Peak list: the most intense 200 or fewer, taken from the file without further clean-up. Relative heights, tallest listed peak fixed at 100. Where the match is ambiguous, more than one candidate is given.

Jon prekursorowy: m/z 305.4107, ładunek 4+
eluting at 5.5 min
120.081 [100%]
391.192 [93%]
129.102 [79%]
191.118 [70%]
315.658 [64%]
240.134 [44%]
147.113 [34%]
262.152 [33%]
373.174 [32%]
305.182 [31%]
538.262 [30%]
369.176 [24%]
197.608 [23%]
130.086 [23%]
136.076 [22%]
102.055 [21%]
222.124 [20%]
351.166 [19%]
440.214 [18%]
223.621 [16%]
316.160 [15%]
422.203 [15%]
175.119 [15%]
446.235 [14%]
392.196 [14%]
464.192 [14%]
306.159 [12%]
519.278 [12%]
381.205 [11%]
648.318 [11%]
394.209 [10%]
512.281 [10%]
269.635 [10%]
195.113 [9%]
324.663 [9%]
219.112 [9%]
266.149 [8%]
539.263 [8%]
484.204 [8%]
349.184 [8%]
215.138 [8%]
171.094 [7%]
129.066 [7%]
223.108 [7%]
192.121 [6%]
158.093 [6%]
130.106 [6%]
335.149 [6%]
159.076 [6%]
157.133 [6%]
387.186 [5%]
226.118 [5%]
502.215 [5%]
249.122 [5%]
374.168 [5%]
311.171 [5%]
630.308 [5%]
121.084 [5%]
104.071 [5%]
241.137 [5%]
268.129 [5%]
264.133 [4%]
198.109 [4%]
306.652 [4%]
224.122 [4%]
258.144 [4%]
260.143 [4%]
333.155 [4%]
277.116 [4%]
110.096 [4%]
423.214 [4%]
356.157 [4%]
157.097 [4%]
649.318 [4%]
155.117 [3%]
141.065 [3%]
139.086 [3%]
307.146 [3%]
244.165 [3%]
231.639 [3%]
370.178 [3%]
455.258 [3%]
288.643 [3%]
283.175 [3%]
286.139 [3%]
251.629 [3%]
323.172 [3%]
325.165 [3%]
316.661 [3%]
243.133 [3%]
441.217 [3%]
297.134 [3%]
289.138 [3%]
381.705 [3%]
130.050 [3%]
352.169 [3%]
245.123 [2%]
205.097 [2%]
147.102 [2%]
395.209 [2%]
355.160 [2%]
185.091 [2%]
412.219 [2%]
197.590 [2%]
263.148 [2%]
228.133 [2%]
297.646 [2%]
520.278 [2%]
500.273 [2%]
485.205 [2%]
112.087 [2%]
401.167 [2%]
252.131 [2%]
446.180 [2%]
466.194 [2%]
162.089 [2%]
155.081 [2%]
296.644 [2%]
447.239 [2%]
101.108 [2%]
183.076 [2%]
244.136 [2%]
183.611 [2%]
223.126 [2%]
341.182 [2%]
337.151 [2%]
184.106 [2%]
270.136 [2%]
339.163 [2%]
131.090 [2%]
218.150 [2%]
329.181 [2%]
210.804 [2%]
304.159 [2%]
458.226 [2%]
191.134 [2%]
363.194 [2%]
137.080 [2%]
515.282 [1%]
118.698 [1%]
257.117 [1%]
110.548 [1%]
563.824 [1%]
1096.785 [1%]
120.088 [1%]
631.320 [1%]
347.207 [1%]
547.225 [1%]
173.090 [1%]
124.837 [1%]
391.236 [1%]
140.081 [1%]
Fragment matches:
y1-H2O+: 129.102
y5-H2O++: 315.658
b2-H2O+: 240.134
y1+: 147.113
y3-H2O+: 373.174
b3-H2O+: 369.176
y1-NH3+: 130.086
a1+: 102.055
b4-H2O+: 440.214
y5-H2O++ isotope: 316.160
y4+: 519.278
y6++: 381.205
y5+: 648.318
y5++: 324.663
y1-H2O+ isotope: 130.106
b3+: 387.186
internal EKED: 502.215
internal KEA-H2O: 311.171
y5-H2O+: 630.308
b2-H2O+ isotope: 241.137
b2+: 258.144
y4++: 260.143
y5+ isotope: 649.318
b3-H2O+ isotope: 370.178
y4-NH3++: 251.629
y5++ isotope: 325.165
y5-H2O++ 2nd isotope: 316.661
b4-H2O+ isotope: 441.217
y6++ isotope: 381.705
b3-H2O++: 185.091
y4+ isotope: 520.278
internal LEKE: 500.273
y4-NH3++ isotope: 252.131
imm. K: 101.108
y1-NH3+ isotope: 131.090
internal KEA: 329.181
b4+: 458.226
Proposed peptide: EKEALEKEDK (confidence 0.99)
PTMs: none; Chemical formula: C51H87N13O21; Theoretical neutral mass: 1217.6139 Da; Mass error: -0.2 ppm; Share of listed intensity explained: 35%; Bonds covered: 6 of 9; Measured neutral mass: 1217.614 Da

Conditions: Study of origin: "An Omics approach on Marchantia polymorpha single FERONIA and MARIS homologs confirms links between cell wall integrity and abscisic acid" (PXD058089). Source organism: Marchantia polymorpha. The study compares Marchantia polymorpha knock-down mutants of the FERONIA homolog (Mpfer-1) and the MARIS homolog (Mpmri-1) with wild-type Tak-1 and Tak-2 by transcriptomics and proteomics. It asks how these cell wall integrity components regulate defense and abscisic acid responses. Recorded for this sample: run type: fraction series; material: thallus with rhizoids; pooled conditions: Tak-1, Tak-2, Mpfer-1, Mpmri-1; extract: strong cation exchange fractionation; fraction: SCX fraction 6. The proteins were cleaved with trypsin. The mass spectrometer used was Q Exactive Plus, with HCD as the fragmentation method.